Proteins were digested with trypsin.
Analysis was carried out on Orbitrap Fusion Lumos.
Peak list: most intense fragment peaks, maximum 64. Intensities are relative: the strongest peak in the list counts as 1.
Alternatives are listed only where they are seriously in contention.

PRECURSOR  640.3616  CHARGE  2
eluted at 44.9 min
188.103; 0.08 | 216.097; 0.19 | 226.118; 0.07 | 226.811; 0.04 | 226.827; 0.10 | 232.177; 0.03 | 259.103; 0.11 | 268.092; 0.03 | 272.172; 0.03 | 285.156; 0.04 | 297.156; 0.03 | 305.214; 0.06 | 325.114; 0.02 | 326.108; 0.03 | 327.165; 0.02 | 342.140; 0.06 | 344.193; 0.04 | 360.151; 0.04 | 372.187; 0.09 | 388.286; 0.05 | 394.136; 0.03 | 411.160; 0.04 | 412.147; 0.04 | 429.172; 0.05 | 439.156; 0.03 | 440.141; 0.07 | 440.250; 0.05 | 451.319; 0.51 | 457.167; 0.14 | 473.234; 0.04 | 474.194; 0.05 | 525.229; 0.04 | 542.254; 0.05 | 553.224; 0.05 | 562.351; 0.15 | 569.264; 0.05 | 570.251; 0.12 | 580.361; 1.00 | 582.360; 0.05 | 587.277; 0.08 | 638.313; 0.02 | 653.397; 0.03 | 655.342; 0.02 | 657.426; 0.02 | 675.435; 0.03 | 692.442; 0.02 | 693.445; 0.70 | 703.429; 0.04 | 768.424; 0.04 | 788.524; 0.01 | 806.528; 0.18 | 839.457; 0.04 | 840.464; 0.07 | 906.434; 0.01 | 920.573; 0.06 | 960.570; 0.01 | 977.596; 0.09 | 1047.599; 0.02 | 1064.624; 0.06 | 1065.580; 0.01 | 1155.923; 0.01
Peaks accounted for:
- y1 +K(+304.21), 451.319
- y2 +E, 580.361
- y3 +I, 693.445
- y4 +L, 806.528
- y5 +N, 920.573
- y6 +G, 977.596
- y7 +S, 1064.624
- b2 +NT, 216.097
- b4 +SG, 360.151
- b5 +N, 474.194
- b6 +L, 587.277
- y2-H2O, 562.351
- y3-H2O, 675.435
- y4-H2O, 788.524
- y6-NH3, 960.570
- y7-NH3, 1047.599
- b4-H2O, 342.140
- b5-NH3, 457.167
- b6-H2O, 569.264
- b6-NH3, 570.251
- a2, 188.103
- internal SGN, 259.103
- internal GNL, 285.156
- internal SGNL, 372.187
- whole tag, 305.214
Proposed peptides:
1) NTSGNLIEK(+304.21) (0.99)
Molecular formula: C48[13C]7H95N13[15N]2O19 | Calculated mass: 1278.7104 Da | Intensity explained: 74% | Bonds covered: 7 of 8 | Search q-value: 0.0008 | Protein match: cytochrome-c oxidase (fixN, Q6MK05) | Neutral mass: 1278.709 Da | Order taken from the database: N1-T2